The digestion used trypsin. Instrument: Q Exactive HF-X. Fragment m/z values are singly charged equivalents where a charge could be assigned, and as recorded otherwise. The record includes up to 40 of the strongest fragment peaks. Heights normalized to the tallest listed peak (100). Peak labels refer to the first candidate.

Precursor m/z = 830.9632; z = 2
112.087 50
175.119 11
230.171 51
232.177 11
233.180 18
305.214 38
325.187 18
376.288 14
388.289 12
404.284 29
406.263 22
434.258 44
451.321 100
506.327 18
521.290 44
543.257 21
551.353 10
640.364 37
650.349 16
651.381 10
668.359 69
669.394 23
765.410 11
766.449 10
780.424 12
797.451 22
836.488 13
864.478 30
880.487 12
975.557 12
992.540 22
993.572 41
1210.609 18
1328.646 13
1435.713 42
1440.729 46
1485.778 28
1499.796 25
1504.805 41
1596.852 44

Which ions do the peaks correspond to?
451.321: y1 +K(tmtpro), 669.394: y2 +W(diox), 797.451: y3 +Q, 993.572: y5 +PV, 434.258: b1 +(tmtpro)-E, 521.290: b2 +S, 668.359: b3 +F, 765.410: b4 +P, 864.478: b5 +V, 992.540: b6 +Q, 1210.609: b7 +W(diox), 651.381: y2-H2O, 780.424: y3-NH3, 650.349: b3-H2O, 406.263: a1, 640.364: a3, 836.488: a5, 325.187: internal PVQ, 543.257: internal PVQW(diox), 305.214: intact tag

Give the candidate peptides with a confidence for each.
(tmtpro)-ESFPVQW(diox)K(tmtpro)
Conf.: probable